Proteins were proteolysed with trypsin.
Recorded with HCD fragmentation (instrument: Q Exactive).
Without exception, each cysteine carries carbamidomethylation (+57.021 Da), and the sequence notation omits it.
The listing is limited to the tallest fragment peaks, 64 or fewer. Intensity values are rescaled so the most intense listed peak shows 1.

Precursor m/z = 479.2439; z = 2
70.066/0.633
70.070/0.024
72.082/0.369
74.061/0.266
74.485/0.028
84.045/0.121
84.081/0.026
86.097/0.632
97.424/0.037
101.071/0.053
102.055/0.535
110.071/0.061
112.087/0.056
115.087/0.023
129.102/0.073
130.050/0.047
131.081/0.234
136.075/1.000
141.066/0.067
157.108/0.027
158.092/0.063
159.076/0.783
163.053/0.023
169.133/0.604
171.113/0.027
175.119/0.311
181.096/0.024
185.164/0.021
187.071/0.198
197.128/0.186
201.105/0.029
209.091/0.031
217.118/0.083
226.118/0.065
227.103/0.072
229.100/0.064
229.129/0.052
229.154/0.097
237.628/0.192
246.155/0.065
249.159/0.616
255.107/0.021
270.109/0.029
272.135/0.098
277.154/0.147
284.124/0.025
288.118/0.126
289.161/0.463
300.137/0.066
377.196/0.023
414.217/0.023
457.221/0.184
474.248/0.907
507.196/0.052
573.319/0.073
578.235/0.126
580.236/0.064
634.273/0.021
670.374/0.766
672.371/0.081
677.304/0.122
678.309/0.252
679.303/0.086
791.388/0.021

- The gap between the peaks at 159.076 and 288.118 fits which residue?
  gap=129.042; residue=glutamate (E); residue mass=129.043

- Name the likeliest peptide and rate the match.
  TGEPVPMAR
P(correct): 99%

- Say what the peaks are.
  474.25	y4+
159.08	b2+
670.37	y6+
70.07	immonium P
169.13	int PV-CO
102.06	immonium E
72.08	immonium V
175.12	y1+
74.06	a1+
131.08	a2+
187.07	int GE
237.63	y4++
197.13	int PV
457.22	y4-NH3+
288.12	b3+
84.05	immonium E-H2O
573.32	y5+
227.10	int EP
141.07	b2-H2O+
300.14	int PMA
246.16	y2+
229.10	int PM
158.09	y1-NH3+
112.09	immonium R-NH3
229.13	y2-NH3+
209.09	int EP-H2O
201.11	int PM-CO
270.11	b3-H2O+
157.11	y1-H2O+
284.12	int GEP
377.20	y3+

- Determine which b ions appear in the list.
  b2 and b3.

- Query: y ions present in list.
  y1, y2, y3, y4, y5 and y6.

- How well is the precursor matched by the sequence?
  Calculation gives m/z 479.2448, hence an error of -1.8 ppm.